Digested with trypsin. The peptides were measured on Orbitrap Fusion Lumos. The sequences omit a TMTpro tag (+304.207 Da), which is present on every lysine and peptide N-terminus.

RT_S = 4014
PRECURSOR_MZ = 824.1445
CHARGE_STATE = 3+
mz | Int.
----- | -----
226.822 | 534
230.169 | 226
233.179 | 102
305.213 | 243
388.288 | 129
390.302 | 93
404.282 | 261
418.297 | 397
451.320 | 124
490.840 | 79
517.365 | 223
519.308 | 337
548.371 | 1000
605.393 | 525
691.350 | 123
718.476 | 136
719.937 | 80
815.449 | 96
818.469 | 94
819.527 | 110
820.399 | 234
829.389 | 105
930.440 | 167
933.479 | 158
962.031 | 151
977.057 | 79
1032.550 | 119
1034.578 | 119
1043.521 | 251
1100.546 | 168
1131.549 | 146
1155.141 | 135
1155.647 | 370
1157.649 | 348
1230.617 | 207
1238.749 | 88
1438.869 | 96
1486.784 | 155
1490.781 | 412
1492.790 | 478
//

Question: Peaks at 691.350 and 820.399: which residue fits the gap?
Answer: The observed gap, 129.049, agrees with the residue mass of glutamate (E), 129.043.

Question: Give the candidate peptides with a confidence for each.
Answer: VN(deam)GDEIVSIEEKPK (prob. 98%)

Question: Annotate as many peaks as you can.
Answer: 305.21 -> tag ion | 404.28 -> b1 | 451.32 -> y1 | 490.84 -> y3²⁺ | 519.31 -> b2 | 548.37 -> y2 | 691.35 -> b4 | 719.94 -> y7²⁺ | 818.47 -> precursor-NH3³⁺ | 820.40 -> b5 | 933.48 -> b6 | 962.03 -> b12²⁺ | 1032.55 -> b7 | 1238.75 -> y5 | 1438.87 -> y7

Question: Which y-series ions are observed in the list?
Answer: y1, y2, y3, y5 and y7.

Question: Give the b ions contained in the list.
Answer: b1, b2, b4, b5, b6, b7 and b12.